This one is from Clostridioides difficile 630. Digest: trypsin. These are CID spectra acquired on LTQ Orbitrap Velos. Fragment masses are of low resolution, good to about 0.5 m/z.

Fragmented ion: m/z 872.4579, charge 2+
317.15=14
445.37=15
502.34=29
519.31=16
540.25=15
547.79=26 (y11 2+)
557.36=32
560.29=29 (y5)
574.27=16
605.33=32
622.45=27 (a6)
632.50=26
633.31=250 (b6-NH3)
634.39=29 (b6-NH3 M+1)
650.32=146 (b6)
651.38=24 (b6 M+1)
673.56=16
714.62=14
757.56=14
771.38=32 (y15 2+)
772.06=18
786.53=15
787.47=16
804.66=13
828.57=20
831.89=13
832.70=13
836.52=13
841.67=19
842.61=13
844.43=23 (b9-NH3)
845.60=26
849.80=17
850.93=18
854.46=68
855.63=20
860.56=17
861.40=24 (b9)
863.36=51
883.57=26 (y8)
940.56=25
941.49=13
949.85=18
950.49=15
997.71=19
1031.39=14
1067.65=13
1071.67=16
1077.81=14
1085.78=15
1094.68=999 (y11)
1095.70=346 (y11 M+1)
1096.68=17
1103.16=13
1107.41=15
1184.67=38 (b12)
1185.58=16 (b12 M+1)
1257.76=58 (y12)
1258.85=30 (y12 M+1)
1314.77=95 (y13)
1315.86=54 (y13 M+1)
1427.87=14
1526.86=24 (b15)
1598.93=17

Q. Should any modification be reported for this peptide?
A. Negative.

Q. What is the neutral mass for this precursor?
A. It is 1742.901 Da, since (m/z − 1.00728) × 2 gives that value.

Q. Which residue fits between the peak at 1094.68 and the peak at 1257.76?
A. Spacing 163.08 -> tyrosine (Y), residue mass 163.06.

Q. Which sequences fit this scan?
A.
* AMNLGYPGGPIIDNLAK 0.99

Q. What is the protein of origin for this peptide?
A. tRNA N6-adenosine threonylcarbamoyltransferase (tsaD, Q18CP0), residues 175 to 191.

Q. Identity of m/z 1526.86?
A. Identity of m/z 1526.86: b15 - the first 15 residues (AMNLGYPGGPIIDNL), charge 1+.

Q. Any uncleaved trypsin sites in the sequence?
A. No missed cleavages.

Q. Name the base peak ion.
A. Ion y11 is the peak at m/z 1094.68: the last 11 residues (PGGPIIDNLAK), charge 1+.